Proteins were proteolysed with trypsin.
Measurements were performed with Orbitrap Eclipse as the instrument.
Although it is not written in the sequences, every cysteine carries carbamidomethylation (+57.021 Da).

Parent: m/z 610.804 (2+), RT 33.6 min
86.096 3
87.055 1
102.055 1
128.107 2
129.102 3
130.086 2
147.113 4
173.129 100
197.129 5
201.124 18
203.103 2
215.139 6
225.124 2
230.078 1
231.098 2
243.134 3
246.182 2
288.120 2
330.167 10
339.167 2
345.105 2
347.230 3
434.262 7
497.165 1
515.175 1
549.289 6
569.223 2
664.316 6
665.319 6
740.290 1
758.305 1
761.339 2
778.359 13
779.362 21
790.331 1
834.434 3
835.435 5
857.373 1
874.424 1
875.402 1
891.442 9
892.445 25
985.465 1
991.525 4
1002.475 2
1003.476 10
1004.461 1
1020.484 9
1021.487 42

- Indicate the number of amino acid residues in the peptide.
  Peptide length = 11 residues.

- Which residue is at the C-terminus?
  Lysine, K.

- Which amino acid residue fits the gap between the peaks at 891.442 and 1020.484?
  Here the gap is 129.042, a match for glutamate (E) with its residue mass of 129.043.

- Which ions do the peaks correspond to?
  147.11 y1 | 246.18 y2 | 347.23 y3 | 434.26 y4 | 549.29 y5 | 664.32 y6 | 778.36 y7 | 891.44 y8 | 1020.48 y9 | 201.12 b2 | 330.17 b3 | 129.10 y1-H2O | 130.09 y1-NH3 | 761.34 y7-NH3 | 874.42 y8-NH3 | 1002.48 y9-H2O | 173.13 a2 | 215.14 int IE-CO | 225.12 int IE-H2O | 230.08 int ND | 243.13 int IE | 345.11 int NDD | 86.10 Imm-L/I | 87.06 Imm-N | 102.06 Imm-E

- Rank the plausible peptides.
  1) SIELNDDSTVK | 99%